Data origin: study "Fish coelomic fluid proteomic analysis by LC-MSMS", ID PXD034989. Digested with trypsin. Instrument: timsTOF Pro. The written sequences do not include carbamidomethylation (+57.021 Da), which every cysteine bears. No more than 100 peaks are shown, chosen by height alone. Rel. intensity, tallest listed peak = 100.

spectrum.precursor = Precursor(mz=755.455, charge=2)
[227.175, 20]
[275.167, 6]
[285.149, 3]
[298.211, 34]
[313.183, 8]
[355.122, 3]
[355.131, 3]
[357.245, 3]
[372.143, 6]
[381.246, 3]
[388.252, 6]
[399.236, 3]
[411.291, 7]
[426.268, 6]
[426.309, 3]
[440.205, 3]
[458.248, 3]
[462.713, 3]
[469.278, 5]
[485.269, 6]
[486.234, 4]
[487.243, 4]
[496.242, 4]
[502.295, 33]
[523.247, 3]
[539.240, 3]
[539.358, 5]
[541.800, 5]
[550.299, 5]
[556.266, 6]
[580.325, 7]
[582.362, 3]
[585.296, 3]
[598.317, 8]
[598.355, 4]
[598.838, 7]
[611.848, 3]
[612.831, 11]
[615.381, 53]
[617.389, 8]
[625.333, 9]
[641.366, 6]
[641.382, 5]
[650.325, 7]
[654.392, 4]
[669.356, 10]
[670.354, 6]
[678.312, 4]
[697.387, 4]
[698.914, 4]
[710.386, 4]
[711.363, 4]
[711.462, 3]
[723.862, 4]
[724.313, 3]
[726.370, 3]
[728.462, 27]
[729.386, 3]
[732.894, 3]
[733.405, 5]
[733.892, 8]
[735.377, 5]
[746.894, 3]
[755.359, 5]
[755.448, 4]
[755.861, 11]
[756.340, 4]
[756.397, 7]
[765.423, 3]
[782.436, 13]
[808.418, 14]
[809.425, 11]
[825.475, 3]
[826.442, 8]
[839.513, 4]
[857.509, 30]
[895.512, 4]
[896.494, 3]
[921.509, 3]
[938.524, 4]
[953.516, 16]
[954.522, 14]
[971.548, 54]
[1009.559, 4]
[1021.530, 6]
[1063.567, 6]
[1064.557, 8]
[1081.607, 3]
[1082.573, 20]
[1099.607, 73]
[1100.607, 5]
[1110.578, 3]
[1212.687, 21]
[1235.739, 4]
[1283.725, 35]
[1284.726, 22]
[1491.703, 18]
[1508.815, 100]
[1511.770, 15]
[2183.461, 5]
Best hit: IIAIQNEILNLQK (very strong)
PTMs: none; Formula: C68H120N18O20; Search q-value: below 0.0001; Precursor neutral mass: 1508.895 Da
Fragment ions: 227.175 = b2 | 275.167 = y2 | 298.211 = b3 | 313.183 = internal AIQ | 388.252 = y3 | 411.291 = b4 | 426.268 = internal IAIQ | 469.278 = internal LNLQ | 485.269 = y4-NH3 | 502.295 = y4 | 539.358 = b5 | 541.800 = y9-NH3 2+ | 550.299 = y9 2+ | 598.355 = y5-NH3 | 615.381 = y5 | 698.914 = y12 2+ | 728.462 = y6 | 755.448 = parent 2+ | 765.423 = b7-NH3 | 782.436 = b7 | 839.513 = y7-H2O | 857.509 = y7 | 895.512 = b8 | 971.548 = y8 | 1081.607 = y9-H2O | 1082.573 = y9-NH3 | 1099.607 = y9 | 1100.607 = y9 isotope | 1212.687 = y10 | 1235.739 = b11 | 1283.725 = y11 | 1284.726 = y11 isotope